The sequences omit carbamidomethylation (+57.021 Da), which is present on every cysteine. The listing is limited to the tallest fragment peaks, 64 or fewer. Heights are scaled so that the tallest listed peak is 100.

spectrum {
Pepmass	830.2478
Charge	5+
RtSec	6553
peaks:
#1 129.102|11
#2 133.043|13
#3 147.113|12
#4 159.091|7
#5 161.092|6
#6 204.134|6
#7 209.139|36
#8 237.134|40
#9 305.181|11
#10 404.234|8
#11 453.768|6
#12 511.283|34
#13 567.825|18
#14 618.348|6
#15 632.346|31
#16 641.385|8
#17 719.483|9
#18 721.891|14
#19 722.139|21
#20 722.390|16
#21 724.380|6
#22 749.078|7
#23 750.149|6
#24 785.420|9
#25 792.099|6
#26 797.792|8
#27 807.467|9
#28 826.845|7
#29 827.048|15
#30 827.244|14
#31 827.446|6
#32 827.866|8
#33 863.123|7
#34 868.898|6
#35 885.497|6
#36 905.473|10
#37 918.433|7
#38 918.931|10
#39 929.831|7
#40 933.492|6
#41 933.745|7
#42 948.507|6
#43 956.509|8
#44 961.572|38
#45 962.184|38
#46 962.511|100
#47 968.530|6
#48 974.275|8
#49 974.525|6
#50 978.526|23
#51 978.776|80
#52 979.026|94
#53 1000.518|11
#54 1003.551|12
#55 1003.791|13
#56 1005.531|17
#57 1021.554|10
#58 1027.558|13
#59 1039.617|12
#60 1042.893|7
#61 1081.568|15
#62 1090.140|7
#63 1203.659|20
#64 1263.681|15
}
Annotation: y1 +K (147.113) | y2 +G (204.134) | y3 +T (305.181) | y8 (885.497) | y22^3+ (863.123) | y24^3+ +TV (929.831) | y25^3+ +P (962.184) | y27^3+ +LE (1042.893) | b2 +HV (237.134) | b7 (807.467) | b7^2+ (404.234) | b8^2+ +V (453.768) | b9 +D (1021.554) | b9^2+ (511.283) | b10^2+ +L (567.825) | b11 +E (1263.681) | b11^2+ (632.346) | y1-18 (129.102) | y9-17 (1005.531) | b9-18 (1003.551) | b13-18^2+ (722.390) | a2 (209.139) | parent-17^5+ (826.845) | parent-17^5+ isotope (827.048) | parent-17^5+ 2nd isotope (827.244) | parent-17^5+ 3rd isotope (827.446) | y25^3+ isotope (962.511)
Best candidate: HVPRAVFVDLEPTVVDEVRTGTYRQLFHPEQLITGK
ID confidence: 90%
Modified residues: none | Formula: C188H296N52O54 | Calculated mass: 4146.2014 Da | Precursor error: +0.3 ppm | Matched intensity: 48% | Order not fixed by the main ion series: H1-V2, P3-F7, T13-V14, V15-H28, P29-I33

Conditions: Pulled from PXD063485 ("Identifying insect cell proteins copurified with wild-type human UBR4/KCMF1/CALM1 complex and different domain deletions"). The biological material was derived from Trichoplusia ni. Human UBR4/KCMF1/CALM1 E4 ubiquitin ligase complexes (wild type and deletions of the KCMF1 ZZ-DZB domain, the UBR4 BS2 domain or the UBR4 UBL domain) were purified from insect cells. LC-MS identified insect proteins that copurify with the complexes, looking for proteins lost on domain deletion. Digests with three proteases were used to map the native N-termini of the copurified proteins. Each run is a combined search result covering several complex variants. Recorded for this sample: strain: High Five cells; material: purified recombinant human UBR4/KCMF1/CALM1 complex with copurified insect proteins; extract: HisTrap affinity and size-exclusion purification. Digestion enzyme: trypsin. Precursors were fragmented using HCD; instrument: Orbitrap Exploris 480.